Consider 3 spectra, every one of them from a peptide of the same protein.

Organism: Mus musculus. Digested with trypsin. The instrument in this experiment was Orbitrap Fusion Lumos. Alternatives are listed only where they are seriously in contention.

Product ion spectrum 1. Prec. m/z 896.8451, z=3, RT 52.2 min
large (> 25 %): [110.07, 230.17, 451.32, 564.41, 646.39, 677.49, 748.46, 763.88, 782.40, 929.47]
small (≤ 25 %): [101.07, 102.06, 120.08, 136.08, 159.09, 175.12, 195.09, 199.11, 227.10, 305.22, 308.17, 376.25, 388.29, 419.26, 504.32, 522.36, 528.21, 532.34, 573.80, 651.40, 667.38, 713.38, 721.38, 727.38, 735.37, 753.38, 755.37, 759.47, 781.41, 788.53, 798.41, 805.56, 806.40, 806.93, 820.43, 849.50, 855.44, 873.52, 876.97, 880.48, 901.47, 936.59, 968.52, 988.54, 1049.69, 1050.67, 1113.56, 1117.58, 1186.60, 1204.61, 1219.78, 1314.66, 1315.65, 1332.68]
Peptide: (+304.21)-NLNLNDESQHGLLMQLLK(+304.21) (near certain)
Marked peaks: imm. Q at 101.07; imm. E at 102.06; imm. H at 110.07; internal-HG at 195.09; whole tag at 305.22; internal-HGL at 308.17; b1 at 419.26; y1 at 451.32; b2 at 532.34; y2 at 564.41; b3 at 646.39; y3 at 677.49; b10 2+ at 735.37; b11-NH3 2+ at 755.37; b4 at 759.47; b11 2+ at 763.88; y4-NH3 at 788.53; y4 at 805.56; b12 2+ at 820.43; b5 at 873.52; b13 2+ at 876.97; y5 at 936.59; b6 at 988.54; y6 at 1049.69; b7 at 1117.58; b8-H2O at 1186.60; b8 at 1204.61; y8 at 1219.78; b9-H2O at 1314.66; b9-NH3 at 1315.65; b9 at 1332.68

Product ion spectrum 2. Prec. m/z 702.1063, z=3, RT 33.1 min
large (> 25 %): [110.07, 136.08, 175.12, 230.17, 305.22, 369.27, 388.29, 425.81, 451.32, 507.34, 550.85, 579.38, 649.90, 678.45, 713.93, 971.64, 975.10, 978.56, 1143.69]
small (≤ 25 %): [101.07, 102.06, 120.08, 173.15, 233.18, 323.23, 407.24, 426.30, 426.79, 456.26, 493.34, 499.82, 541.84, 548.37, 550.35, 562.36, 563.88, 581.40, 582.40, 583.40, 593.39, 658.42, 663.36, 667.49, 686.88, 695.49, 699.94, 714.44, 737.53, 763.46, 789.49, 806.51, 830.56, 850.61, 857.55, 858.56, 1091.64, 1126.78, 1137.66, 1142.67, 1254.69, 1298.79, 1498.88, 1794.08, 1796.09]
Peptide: (+304.21)-K(+304.21)IYIGDQVQK(+304.21) (near certain)
Marked peaks: imm. Q at 101.07; imm. Y at 136.08; whole tag at 305.22; b1 2+ at 369.27; b2 2+ at 425.81; y1 at 451.32; b3 2+ at 507.34; y2-NH3 at 562.36; b4 2+ at 563.88; y2 at 579.38; b6 2+ at 649.90; y3 at 678.45; b7 2+ at 713.93; b1 at 737.53; b8 2+ at 763.46; y4-NH3 at 789.49; y4 at 806.51; b2 at 850.61; y6 at 978.56; y7 at 1091.64; b4 at 1126.78; y8 at 1254.69; b6 at 1298.79

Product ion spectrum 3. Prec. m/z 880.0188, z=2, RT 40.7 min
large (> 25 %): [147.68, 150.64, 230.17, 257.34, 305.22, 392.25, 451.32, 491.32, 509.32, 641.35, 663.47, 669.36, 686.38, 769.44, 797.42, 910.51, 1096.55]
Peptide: (+304.21)-SNYQLGELVK(+304.21) (near certain)
Marked peaks: whole tag at 305.22; b1 at 392.25; y1 at 451.32; a3 at 641.35; y3 at 663.47; b3 at 669.36; b4 at 797.42; b5 at 910.51; b7 at 1096.55

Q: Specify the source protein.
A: Exportin-7 (Xpo7, Q9EPK7).

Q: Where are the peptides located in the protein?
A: NLNLNDESQHGLLMQLLK (204-221), SNYQLGELVK (339-348), KIYIGDQVQK (559-568).

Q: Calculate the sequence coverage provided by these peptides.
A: 38 of 1087 amino acid residues (3%).